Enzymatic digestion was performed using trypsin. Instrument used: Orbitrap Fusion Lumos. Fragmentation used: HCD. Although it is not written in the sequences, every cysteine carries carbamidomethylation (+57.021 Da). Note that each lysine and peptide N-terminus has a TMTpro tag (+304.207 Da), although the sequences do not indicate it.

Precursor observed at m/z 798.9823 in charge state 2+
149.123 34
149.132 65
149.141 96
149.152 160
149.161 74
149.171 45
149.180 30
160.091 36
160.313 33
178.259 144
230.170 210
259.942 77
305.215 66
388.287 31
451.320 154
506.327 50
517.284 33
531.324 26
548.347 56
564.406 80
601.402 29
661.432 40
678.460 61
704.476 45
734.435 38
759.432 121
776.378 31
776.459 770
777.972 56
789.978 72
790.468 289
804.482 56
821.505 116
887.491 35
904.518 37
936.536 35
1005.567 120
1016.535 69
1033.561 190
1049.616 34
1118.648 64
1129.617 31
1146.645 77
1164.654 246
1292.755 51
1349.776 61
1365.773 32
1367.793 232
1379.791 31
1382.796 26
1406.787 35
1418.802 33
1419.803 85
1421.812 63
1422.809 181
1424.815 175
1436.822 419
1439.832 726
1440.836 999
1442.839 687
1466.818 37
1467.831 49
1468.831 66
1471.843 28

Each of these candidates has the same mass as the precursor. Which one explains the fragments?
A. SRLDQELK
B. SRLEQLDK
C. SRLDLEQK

Option A. Count the b and y ions that match: 12 for A, 7 for B and 8 for C.

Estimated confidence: very strong
Matched peaks: {"b4": 776.459, "precursor-NH3(2+)": 790.468, "b6": 1033.561, "y1": 451.320, "b4-NH3": 759.432, "a6": 1005.567, "y4": 821.505, "y2": 564.406, "b7": 1146.645, "precursor-H2O(2+)": 789.978, "b6-NH3": 1016.535, "cleaved tag": 305.215, "a7": 1118.648, "b2": 548.347, "y4-NH3": 804.482, "b3": 661.432, "b5": 904.518, "b5-NH3": 887.491, "y5": 936.536, "y6": 1049.616, "b6(2+)": 517.284, "b7-NH3": 1129.617, "b2-NH3": 531.324}